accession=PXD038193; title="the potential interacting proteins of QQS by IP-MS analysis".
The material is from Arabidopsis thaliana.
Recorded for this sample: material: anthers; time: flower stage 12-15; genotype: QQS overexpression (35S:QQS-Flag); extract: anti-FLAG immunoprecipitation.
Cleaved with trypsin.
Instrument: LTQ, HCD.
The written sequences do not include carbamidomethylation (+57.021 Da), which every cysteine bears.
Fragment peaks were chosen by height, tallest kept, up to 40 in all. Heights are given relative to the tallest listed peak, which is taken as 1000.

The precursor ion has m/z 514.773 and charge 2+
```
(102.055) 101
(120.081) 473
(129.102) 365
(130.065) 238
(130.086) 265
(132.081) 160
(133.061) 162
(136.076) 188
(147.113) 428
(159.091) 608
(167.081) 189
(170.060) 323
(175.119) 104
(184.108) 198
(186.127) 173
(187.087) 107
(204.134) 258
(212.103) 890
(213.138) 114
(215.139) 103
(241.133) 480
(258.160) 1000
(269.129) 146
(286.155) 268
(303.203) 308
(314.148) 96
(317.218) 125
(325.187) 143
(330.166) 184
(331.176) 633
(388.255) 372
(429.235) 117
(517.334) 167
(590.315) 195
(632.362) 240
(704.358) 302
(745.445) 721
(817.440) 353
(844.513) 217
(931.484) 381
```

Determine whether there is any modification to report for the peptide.
No modification to report.

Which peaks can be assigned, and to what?
- 147.113: y1+
- 317.218: y3+
- 388.255: y4+
- 590.315: y6+
- 704.358: y7+
- 817.440: y8+
- 931.484: y9+
- 212.103: b2+
- 325.187: b3+
- 129.102: y1-H2O+
- 130.086: y1-NH3+
- 184.108: a2+

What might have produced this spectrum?
PNLNSDAGLK
Estimated confidence: confident
Other possibilities: none

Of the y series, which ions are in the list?
y1, y3, y4, y6, y7, y8 and y9.

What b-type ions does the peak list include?
b2 and b3.